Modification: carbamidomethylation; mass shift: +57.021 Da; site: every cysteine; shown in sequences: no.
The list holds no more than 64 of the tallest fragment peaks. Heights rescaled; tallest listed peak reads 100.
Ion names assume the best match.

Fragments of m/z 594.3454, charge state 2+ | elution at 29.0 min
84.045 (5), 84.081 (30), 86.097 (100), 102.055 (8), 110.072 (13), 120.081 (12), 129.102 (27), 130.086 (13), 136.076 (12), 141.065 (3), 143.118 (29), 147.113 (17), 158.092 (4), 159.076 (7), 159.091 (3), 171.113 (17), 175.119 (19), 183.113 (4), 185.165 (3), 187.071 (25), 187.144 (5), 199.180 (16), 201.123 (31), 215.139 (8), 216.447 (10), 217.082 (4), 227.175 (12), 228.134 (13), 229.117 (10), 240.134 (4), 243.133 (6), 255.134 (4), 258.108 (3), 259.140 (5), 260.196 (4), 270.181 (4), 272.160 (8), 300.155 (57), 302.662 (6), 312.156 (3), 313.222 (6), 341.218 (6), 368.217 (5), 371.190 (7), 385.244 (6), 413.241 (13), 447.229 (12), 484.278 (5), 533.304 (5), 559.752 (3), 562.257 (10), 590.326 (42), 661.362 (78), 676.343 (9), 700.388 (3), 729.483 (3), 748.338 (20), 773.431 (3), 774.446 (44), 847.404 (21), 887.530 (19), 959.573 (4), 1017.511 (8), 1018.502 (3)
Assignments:
86.097 imm L/I
661.362 y7
300.155 b3
774.446 y8
590.326 y6
201.123 internal SI
187.071 b2
887.530 y9
175.119 y1
199.180 internal IL-CO
413.241 b4
227.175 internal IL
215.139 internal IT
272.160 a3
102.055 imm E
159.076 a2
243.133 internal EI
385.244 a4
533.304 y5
187.144 internal IT-CO
84.045 imm E-H2O
259.140 y2-NH3
158.092 y1-NH3
183.113 internal SI-H2O
Match: GEILIAGGSITR picked at isotope +1 - strong; alternatively DLTEKLEVIK - very weak
Calculated monoisotopic mass: 1185.6717 Da

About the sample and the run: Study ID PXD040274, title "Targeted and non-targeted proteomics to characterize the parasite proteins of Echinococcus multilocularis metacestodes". Species: Echinococcus multilocularis. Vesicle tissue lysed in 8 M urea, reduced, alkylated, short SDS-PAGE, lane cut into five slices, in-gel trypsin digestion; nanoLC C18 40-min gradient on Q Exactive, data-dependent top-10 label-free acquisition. The sample: material: metacestode vesicle tissue; method: nanoLC C18, Q Exactive, data-dependent label-free. The proteins underwent trypsin digestion. Precursor fragmentation: HCD.